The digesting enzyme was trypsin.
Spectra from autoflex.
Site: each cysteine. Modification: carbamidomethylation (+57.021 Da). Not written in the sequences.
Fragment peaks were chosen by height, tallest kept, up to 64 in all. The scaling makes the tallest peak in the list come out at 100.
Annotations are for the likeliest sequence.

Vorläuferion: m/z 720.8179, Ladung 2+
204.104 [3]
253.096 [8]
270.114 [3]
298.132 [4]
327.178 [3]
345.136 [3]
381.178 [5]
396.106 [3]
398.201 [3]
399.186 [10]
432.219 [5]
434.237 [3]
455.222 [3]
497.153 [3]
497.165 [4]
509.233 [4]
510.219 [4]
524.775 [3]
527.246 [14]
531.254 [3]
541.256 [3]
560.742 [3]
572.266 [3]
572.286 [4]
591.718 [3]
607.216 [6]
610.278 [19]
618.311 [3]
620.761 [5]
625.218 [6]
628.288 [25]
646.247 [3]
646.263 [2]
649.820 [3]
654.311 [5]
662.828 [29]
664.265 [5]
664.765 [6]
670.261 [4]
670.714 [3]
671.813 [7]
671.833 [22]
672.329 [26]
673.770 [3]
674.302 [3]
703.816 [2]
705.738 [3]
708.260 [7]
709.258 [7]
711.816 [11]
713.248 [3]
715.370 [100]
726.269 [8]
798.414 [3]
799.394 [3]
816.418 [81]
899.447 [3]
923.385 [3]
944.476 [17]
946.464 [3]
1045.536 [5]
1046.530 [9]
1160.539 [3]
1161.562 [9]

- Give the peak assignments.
  432.219 → y3 +QER
618.311 → y5 +SV
715.370 → y6 +P
816.418 → y7 +T
944.476 → y8 +Q
1045.536 → y9 +T
1160.539 → y10 +D
497.165 → b4
625.218 → b5 +Q
726.269 → b6 +T
798.414 → y7-H2O
799.394 → y7-NH3
572.266 → y10-NH3++
399.186 → b4-H3PO4
527.246 → b5-H3PO4
607.216 → b5-H2O
628.288 → b6-H3PO4
708.260 → b6-H2O
253.096 → a2
671.833 → p-H3PO4++
711.816 → p-H2O++
541.256 → internal-PSVQE
672.329 → p-H3PO4++ 13C

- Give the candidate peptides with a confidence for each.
  S[Phospho]IDTQTPSVQER (high, 98%)

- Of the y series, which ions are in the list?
  y3, y5, y6, y7, y8, y9 and y10.

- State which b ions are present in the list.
  b4, b5 and b6.

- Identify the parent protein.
  Glucocorticoid-induced transcript 1 protein (GLCCI1, Q86VQ1), residues 345 to 356.

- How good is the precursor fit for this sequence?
  Calculated m/z: 720.8220; error: -5.6 ppm.